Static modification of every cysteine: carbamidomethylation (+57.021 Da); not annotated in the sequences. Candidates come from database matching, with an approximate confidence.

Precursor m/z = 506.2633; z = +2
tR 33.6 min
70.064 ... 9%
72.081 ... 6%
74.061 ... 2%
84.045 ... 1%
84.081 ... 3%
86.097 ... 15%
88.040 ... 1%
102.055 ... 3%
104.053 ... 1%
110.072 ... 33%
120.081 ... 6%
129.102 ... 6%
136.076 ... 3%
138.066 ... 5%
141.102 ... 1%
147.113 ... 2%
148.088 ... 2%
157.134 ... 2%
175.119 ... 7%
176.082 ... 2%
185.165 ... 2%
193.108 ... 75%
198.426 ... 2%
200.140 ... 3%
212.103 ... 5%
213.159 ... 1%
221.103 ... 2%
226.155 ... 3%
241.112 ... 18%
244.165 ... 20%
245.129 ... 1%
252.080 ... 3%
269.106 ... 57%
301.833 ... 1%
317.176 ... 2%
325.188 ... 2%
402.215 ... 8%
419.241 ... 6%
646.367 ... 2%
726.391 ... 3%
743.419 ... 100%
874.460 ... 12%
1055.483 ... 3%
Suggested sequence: HMPNIPFR 99%
Mods: none
Molecular formula: C46H70N14O10S
Calculated monoisotopic mass: 1010.5120 Da
Source protein: Uncharacterized protein (SMACR_03336, A0A8S8ZG01)
Organism: Sordaria macrospora
Observed mass: 1010.512 Da
Residues whose order the peaks leave open: N4-I5, P6-F7
Identified fragments:
70.064 ... 9% [immonium P]
72.081 ... 6% [unknown]
74.061 ... 2% [unknown]
84.045 ... 1% [unknown]
84.081 ... 3% [unknown]
86.097 ... 15% [immonium L/I]
88.040 ... 1% [unknown]
102.055 ... 3% [unknown]
104.053 ... 1% [immonium M]
110.072 ... 33% [immonium H]
120.081 ... 6% [immonium F]
129.102 ... 6% [unknown]
136.076 ... 3% [unknown]
138.066 ... 5% [unknown]
141.102 ... 1% [unknown]
147.113 ... 2% [unknown]
148.088 ... 2% [unknown]
157.134 ... 2% [unknown]
175.119 ... 7% [y1]
176.082 ... 2% [unknown]
185.165 ... 2% [unknown]
193.108 ... 75% [unknown]
198.426 ... 2% [unknown]
200.140 ... 3% [unknown]
212.103 ... 5% [int PN]
213.159 ... 1% [unknown]
221.103 ... 2% [unknown]
226.155 ... 3% [unknown]
241.112 ... 18% [a2]
244.165 ... 20% [unknown]
245.129 ... 1% [int PF]
252.080 ... 3% [unknown]
269.106 ... 57% [b2]
301.833 ... 1% [unknown]
317.176 ... 2% [unknown]
325.188 ... 2% [int PNI]
402.215 ... 8% [y3-NH3]
419.241 ... 6% [y3]
646.367 ... 2% [y5]
726.391 ... 3% [y6-NH3]
743.419 ... 100% [y6]
874.460 ... 12% [y7]
1055.483 ... 3% [unknown]

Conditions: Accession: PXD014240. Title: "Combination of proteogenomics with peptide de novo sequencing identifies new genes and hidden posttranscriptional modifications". The sample was taken from Sordaria macrospora. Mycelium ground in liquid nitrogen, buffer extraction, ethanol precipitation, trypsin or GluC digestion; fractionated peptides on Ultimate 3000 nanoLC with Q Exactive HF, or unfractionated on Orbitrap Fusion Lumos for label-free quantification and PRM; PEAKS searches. Conditions of this sample: strain: R19027 (wild type); genotype: wild type; genome: PRJNA391581; material: mycelium; time: 7 days; medium: BMM liquid medium; method: trypsin digestion, pH 8. Proteolysis: trypsin.